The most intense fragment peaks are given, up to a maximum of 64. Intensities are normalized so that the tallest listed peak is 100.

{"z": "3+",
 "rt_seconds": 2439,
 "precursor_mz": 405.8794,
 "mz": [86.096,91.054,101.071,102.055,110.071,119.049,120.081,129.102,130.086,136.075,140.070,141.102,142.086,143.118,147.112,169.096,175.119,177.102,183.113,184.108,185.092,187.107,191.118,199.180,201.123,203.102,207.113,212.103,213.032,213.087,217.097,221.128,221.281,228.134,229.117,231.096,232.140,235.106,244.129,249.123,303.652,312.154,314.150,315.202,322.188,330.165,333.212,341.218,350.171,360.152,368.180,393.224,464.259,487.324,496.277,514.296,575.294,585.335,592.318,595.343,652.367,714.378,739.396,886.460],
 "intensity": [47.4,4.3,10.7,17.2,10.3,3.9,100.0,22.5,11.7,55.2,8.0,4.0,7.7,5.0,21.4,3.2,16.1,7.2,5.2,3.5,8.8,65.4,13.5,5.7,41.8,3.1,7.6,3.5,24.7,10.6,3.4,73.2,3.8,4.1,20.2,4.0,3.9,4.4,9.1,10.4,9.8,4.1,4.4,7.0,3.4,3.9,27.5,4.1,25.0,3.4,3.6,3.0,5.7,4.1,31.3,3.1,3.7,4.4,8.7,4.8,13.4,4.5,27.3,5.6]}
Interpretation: VETFSGVYK[Carboxymethyl]K
How sure: 0.75
Runners-up: none close
Measured neutral mass: 1214.616 Da
Assignments: imm F at 120.081; internal TF-CO at 221.128; imm Y at 136.075; a2 at 201.123; y3 at 496.277; y2 at 333.212; y6 at 739.396; internal YK[Carboxymethyl] at 350.171; y1-H2O at 129.102; y1 at 147.112; b2 at 229.117; imm E at 102.055; y5 at 652.367; y1-NH3 at 130.086; internal ET-H2O at 213.087; internal TF at 249.123; internal SGV at 244.129; internal FS-CO at 207.113; y2-H2O at 315.202; y7 at 886.460; y4 at 595.343; internal FS at 235.106; b3-H2O at 312.154; internal ET at 231.096; b3 at 330.165; internal FS-H2O at 217.097; internal ET-CO at 203.102

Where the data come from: The study's record names Caenorhabditis elegans and Homo sapiens. Cleavage enzyme: trypsin. Instrument: Q Exactive HF; fragmentation: HCD.